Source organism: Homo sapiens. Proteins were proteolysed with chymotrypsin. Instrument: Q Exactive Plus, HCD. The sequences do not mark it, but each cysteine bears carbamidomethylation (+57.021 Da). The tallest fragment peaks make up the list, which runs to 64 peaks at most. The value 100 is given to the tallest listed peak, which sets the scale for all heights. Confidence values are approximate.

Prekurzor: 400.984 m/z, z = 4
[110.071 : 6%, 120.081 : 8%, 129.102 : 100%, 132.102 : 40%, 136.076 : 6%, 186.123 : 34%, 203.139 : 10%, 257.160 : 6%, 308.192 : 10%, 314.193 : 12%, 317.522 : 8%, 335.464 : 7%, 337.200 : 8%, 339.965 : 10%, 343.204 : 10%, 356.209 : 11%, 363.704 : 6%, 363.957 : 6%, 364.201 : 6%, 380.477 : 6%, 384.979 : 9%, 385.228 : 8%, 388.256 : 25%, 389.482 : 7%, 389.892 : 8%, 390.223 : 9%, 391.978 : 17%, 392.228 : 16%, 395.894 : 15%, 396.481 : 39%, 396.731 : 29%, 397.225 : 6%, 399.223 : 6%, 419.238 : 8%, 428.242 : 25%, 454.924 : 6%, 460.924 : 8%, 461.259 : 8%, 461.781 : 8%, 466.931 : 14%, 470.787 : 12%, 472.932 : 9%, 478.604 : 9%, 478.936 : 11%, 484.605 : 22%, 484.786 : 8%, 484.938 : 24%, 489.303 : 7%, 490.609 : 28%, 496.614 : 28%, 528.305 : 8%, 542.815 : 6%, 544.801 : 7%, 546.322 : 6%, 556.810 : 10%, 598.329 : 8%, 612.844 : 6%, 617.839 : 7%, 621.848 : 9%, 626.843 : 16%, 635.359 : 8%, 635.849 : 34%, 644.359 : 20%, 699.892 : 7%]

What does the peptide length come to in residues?
Peptide length = 15 residues.

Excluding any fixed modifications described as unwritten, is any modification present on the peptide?
Negative.

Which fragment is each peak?
132.102 → y1 +L
203.139 → y2 +A
388.256 → y4 +GK
489.303 → y5 +T
546.322 → y6 +G
339.965 → y13++++
364.201 → b6++
428.242 → b7++ +K
484.786 → b8++ +I
528.305 → b9++ +S
556.810 → b10++ +G
635.849 → b12++ +TG
699.892 → b13++ +K
466.931 → b13+++
490.609 → b14+++ +A
419.238 → b7-H2O++
598.329 → b11-H2O++
626.843 → b12-H2O++
396.481 → precursor-H2O++++
396.731 → precursor-NH3++++
257.160 → GKA internal

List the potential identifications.
EDRGIRKISGTGKAL [near certain, 99%]